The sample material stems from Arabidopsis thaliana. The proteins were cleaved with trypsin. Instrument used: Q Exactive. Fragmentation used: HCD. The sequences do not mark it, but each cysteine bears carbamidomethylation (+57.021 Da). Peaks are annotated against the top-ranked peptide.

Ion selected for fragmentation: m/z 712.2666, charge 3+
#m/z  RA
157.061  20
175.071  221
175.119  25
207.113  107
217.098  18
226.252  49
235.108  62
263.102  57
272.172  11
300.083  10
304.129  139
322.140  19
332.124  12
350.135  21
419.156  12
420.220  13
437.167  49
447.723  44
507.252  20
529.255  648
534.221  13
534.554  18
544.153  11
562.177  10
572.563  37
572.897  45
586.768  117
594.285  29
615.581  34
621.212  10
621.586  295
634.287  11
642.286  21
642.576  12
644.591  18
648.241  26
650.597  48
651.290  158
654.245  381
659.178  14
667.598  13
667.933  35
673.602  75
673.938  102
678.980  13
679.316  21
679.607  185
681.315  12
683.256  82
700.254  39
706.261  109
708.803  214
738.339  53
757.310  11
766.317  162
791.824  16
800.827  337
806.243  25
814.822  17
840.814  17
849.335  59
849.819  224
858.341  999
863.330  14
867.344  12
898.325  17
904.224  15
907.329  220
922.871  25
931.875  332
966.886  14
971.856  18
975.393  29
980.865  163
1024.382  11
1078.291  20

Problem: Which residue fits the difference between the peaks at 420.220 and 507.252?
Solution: The observed gap, 87.032, agrees with the residue mass of serine (S), 87.032.

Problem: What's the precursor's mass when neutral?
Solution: Neutral mass: 2133.778 Da; formula: (m/z − 1.00728) × 3.

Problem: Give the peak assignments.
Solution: y1 at 175.119, y4 at 420.220, y5 at 507.252, y6 at 594.285, y7 at 681.315, y8 at 738.339, y9 2+ at 447.723, y10 2+ at 529.255, y11 2+ at 586.768, y12 2+ at 651.290, y13 2+ at 708.803, y14 2+ at 766.317, y15 2+ at 849.819, y16 2+ at 907.329, y17 2+ at 980.865, y17 3+ at 654.245, y18 2+ at 1024.382, y18 3+ at 683.256, b2 at 175.071, b3 at 322.140, b4 at 437.167, b9 at 1078.291, y12-H2O 2+ at 642.286, y14-H2O 2+ at 757.310, y15-H3PO4 2+ at 800.827, y15-H2O 2+ at 840.814, y16-H3PO4 2+ at 858.341, y16-H2O 2+ at 898.325, y17-H3PO4 2+ at 931.875, y17-H2O 2+ at 971.856, y18-H3PO4 2+ at 975.393, b2-H2O at 157.061, b3-H2O at 304.129, b4-H2O at 419.156, b6-H3PO4 at 621.212, prec-H3PO4 3+ at 679.607, prec-H2O 3+ at 706.261, internal-SF-CO at 207.113, internal-SF-H2O at 217.098, internal-SF at 235.108, internal-FD at 263.102, internal-SFD-H2O at 332.124, internal-SFD at 350.135

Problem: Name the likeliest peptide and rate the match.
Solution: SSFDS[Phospho]DDEDYRGSSSSASR
P(correct): 0.99